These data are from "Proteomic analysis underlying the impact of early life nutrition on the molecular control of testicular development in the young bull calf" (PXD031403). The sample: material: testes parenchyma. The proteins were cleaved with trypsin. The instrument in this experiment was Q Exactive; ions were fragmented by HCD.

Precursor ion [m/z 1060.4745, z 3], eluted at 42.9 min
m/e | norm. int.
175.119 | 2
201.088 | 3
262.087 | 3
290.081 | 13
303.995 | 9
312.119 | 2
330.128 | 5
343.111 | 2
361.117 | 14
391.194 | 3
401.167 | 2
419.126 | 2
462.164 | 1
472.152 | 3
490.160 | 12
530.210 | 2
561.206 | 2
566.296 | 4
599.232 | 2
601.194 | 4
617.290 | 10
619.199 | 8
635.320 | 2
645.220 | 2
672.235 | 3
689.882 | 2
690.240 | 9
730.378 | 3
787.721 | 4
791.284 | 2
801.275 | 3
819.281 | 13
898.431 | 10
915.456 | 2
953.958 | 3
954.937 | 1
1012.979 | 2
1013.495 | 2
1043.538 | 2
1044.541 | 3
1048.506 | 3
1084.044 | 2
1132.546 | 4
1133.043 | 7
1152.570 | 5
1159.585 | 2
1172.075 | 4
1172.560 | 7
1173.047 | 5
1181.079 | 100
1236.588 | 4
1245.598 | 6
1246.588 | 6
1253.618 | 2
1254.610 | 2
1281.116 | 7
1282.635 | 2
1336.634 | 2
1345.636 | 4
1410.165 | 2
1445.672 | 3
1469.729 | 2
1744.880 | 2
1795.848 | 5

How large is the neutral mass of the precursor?
Evaluating 3 × (m/z − 1.00728) gives 3178.402 Da.

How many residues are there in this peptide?
29 residues.

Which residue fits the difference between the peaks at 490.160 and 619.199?
The match is glutamate (E): gap 129.039, residue mass 129.043.

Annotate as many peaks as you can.
y1	175.119
int. EA	201.088
a2	262.087
b2	290.081
int. EAE-H2O	312.119
int. EAE	330.128
b3-H2O	343.111
b3	361.117
y3	391.194
int. AEEA	401.167
a4	462.164
b4-H2O	472.152
b4	490.160
int. PPAATQ	566.296
b5-H2O	601.194
y5	617.290
b5	619.199
b6-H2O	672.235
b6	690.240
y6	730.378
b7-H2O	801.275
b7	819.281
y16++	898.431
y17-NH3++	953.958
y18++	1012.979
y19++	1048.506
y21++	1132.546
y21++ iso1	1133.043
y10	1152.570
y22-H2O++	1172.075
y22-NH3++	1172.560
y22++	1181.079
y11-NH3	1236.588
y23++	1245.598
y11	1253.618
y24++	1281.116
y25-H2O++	1336.634
y25++	1345.636
y26++	1410.165
y27++	1445.672
y16	1795.848

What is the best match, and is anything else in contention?
  C(cam)EAEEAEPPAATQPQTSETPTSHLPESER (99%)

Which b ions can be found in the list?
b2, b3, b4, b5, b6 and b7.

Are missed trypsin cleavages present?
No missed cleavages.